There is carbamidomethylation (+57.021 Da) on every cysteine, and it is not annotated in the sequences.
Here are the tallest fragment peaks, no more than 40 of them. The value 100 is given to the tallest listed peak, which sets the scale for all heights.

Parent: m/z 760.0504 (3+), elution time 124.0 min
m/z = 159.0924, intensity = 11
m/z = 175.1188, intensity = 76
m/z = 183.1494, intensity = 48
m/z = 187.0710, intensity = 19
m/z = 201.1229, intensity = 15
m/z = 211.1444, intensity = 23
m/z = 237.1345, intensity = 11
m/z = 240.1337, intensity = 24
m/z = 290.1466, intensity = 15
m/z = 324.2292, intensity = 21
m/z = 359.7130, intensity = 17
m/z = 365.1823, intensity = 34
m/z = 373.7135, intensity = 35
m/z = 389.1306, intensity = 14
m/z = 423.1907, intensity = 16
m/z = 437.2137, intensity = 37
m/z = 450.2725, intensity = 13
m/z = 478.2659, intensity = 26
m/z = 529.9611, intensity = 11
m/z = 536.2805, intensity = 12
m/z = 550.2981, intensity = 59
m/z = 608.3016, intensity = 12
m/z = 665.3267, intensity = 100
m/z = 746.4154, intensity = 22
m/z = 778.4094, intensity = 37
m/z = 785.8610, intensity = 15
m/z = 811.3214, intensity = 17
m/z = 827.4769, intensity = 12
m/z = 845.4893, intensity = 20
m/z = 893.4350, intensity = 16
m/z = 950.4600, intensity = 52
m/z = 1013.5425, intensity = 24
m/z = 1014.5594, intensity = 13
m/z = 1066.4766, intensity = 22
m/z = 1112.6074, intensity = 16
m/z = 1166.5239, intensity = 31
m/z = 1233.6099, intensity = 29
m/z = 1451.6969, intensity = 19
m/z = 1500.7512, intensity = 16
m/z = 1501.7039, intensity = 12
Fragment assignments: no assignments
Rank 1: unknown
Measured neutral mass: 2277.129 Da

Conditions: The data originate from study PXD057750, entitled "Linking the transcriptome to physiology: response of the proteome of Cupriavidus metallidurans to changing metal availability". The sample is from Cupriavidus metallidurans CH34. For digestion, trypsin was used. Acquisition: HCD on Orbitrap Exploris 480.